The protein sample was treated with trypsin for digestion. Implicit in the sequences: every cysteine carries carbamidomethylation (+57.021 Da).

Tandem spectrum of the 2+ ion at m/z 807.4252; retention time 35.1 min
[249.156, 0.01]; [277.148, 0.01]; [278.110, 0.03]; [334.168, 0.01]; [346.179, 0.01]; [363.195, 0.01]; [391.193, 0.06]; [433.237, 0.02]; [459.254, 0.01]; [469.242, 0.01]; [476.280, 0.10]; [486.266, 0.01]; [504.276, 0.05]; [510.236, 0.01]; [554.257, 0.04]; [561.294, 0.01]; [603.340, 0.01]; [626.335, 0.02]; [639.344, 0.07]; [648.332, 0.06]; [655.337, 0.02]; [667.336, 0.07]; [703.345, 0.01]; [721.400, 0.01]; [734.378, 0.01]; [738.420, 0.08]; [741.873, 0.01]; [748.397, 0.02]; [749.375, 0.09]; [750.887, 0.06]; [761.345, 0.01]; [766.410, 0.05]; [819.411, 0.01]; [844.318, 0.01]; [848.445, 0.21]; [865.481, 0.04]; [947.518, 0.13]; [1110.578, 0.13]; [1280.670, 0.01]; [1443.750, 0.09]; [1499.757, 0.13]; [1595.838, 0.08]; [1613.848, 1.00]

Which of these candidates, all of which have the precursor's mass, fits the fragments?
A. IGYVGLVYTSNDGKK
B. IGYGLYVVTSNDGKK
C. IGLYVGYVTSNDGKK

Option B.

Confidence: near certain
What each peak is: b4 (391.193), b5-H2O (486.266), b5 (504.276), y5 (561.294), y11-H2O++ (603.340), a6 (639.344), y6 (648.332), b6 (667.336), b14++ (734.378), a7 (738.420), y14-H2O++ (741.873), b7-H2O (748.397), y7 (749.375), y14++ (750.887), b7 (766.410), y8 (848.445), b8 (865.481), y9 (947.518), y10 (1110.578), y12 (1280.670), y13 (1443.750), precursor (1613.848)